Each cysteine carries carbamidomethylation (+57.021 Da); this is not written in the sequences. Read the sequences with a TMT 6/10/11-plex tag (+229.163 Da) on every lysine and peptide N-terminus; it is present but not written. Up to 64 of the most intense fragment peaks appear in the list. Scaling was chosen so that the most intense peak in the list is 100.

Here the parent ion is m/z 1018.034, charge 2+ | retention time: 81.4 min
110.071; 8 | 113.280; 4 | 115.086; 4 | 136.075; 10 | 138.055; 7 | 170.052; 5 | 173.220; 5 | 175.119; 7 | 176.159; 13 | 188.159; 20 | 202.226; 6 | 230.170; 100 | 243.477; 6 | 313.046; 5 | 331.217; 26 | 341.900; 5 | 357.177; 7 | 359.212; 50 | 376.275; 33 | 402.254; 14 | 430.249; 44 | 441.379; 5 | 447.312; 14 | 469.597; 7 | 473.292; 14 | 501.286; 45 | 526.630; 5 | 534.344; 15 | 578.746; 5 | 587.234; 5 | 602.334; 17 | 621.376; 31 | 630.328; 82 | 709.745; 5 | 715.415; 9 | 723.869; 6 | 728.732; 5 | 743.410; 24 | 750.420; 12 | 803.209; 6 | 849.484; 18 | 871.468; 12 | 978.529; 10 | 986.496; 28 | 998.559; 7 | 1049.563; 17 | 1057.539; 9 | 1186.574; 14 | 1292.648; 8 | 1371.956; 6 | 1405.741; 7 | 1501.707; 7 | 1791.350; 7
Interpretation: EAAELQDAEVESSAK
How sure: 99%
Mods: only the fixed ones | Elemental formula: C80[13C]8H145N19[15N]2O33 | Intensity explained: 79% | Protein: Opioid growth factor receptor (OGFR, Q9NZT2) | Species: Homo sapiens | Cleavage: one end was not made by the enzyme | Order taken from the database: none
Ion assignments: {"230.170": "intact tag", "331.217": "a1", "357.177": "LQD internal", "359.212": "b1", "376.275": "y1", "402.254": "a2", "430.249": "b2", "447.312": "y2", "473.292": "a3", "501.286": "b3", "534.344": "y3", "602.334": "a4", "621.376": "y4", "630.328": "b4", "715.415": "a5", "743.410": "b5", "750.420": "y5", "849.484": "y6", "871.468": "b6", "978.529": "y7", "986.496": "b7", "1049.563": "y8", "1057.539": "b8", "1186.574": "b9", "1292.648": "y10", "1405.741": "y11", "1501.707": "b12"}

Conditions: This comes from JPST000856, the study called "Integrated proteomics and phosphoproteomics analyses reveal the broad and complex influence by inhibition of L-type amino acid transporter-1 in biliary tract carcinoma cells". The sample is from Homo sapiens. Cleaved with trypsin. MS instrument: Q Exactive.